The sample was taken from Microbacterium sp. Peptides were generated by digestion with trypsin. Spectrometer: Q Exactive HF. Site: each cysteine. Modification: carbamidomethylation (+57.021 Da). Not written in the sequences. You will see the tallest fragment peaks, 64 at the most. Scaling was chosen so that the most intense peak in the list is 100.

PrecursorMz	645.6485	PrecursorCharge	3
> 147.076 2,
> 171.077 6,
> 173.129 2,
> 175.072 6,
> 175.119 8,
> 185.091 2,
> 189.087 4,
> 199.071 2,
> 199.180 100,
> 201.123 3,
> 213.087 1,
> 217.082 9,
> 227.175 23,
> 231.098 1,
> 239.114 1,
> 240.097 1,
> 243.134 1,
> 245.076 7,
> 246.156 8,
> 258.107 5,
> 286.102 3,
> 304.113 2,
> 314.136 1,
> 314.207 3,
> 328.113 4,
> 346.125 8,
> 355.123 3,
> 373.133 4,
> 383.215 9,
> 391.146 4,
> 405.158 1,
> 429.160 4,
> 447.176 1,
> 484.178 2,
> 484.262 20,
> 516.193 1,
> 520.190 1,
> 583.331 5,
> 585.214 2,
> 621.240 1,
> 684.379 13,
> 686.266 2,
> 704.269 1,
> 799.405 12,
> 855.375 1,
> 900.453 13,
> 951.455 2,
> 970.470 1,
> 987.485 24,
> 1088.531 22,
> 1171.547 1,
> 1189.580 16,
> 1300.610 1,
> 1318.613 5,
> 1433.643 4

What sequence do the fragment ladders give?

From precursor m/z 645.6485 and charge 3+, the neutral mass comes to 1933.924 Da.

y ladder as read from the C-terminus, with water plus a proton (19.018) as the base:
y1 175.119: +156.101 = R
y2 246.156: +71.037 = A
y3 383.215: +137.059 = H
y4 484.262: +101.047 = T
y5 583.331: +99.069 = V
y6 684.379: +101.048 = T
y7 799.405: +115.026 = D
y8 900.453: +101.048 = T
y9 987.485: +87.032 = S
y10 1088.531: +101.046 = T
y11 1189.580: +101.049 = T
y12 1318.613: +129.033 = E
y13 1433.643: +115.030 = D
Subtracting the last y ion from MH+: 501.29 = a gap of unknown composition

Reading the b ions from the N-terminus, with a proton (1.007) as the start:
b2 227.175: +226.168 = perhaps L/I + L/I
b3 314.207: +87.032 = S

Between the cleavages of b 314.207 and y 1433.643, by the precursor mass: 188.09 = perhaps S + T (order unknown)

Together the steps give [gap 226.168]S[gap 188.09]DETTSTDTVTHAR, with each open stretch written as its mass.

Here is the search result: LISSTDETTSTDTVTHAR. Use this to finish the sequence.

226.168: LI, 226.168 by calculation
188.09: ST, 188.080 by calculation
Calculated mass 1933.923 Da; observed 1933.924 Da.

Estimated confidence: very strong, 99%
Matched peaks:
a2 199.180
y9 987.485
b2 227.175
y10 1088.531
y4 484.262
y11 1189.580
y6 684.379
y8 900.453
y7 799.405
int TD 217.082
y3 383.215
y2 246.156
int TDE 346.125
y1 175.119
int DE 245.076
int SS 175.072
int ST-H2O 171.077
y5 583.331
y12 1318.613
int TDE-H2O 328.113
y13 1433.643
int ST 189.087
int SSTD 391.146
int STD-H2O 286.102
int IS 201.123
b3 314.207
int IS-CO 173.129
int TD-H2O 199.071
int SS-CO 147.076
int STD 304.113
y12-H2O 1300.610
int ET-H2O 213.087
int ET 231.098
int TH 239.114